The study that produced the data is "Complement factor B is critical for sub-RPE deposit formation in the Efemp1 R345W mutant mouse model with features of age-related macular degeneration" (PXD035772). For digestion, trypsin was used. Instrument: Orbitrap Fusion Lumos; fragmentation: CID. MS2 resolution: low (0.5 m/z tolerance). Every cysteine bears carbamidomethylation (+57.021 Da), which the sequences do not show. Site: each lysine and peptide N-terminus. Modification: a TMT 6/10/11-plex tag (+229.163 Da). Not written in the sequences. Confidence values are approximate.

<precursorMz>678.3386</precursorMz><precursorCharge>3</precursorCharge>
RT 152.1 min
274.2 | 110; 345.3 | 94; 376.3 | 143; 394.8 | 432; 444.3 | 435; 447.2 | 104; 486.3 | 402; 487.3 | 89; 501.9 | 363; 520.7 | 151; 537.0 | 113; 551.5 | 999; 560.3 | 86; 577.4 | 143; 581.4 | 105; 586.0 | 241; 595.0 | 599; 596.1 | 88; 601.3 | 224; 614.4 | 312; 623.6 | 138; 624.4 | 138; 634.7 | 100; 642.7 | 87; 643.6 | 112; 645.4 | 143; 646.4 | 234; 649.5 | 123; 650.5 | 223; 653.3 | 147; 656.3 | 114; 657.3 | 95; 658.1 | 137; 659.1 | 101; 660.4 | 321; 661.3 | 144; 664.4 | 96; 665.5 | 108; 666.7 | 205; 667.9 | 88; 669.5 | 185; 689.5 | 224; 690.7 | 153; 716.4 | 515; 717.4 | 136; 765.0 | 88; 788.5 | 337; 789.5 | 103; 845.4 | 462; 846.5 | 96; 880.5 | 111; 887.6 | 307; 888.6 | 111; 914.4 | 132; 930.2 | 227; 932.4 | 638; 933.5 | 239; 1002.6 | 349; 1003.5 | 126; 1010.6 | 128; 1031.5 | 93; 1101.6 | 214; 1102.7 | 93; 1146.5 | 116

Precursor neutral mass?
(m/z − 1.00728) × 3 = 2031.994 Da.

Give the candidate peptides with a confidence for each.
VTCVVVDVSEDDPDVR - 99%

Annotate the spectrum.
274.2: y2
394.8: b5^2+
444.3: b6^2+
486.3: y4
487.3: y4 13C
501.9: b7^2+
551.5: b8^2+
586.0: b9-H2O^2+
595.0: b9^2+
601.3: y5
623.6: y11^2+
650.5: b10-H2O^2+
689.5: b4
716.4: y6
717.4: y6 13C
788.5: b5
789.5: b5 13C
845.4: y7
846.5: y7 13C
880.5: b14^2+
887.6: b6
888.6: b6 13C
914.4: y8-H2O
930.2: b15^2+
932.4: y8
933.5: y8 13C
1002.6: b7
1003.5: b7 13C
1031.5: y9
1101.6: b8
1102.7: b8 13C
1146.5: y10

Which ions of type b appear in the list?
b4, b5, b6, b7, b8, b9, b14 and b15.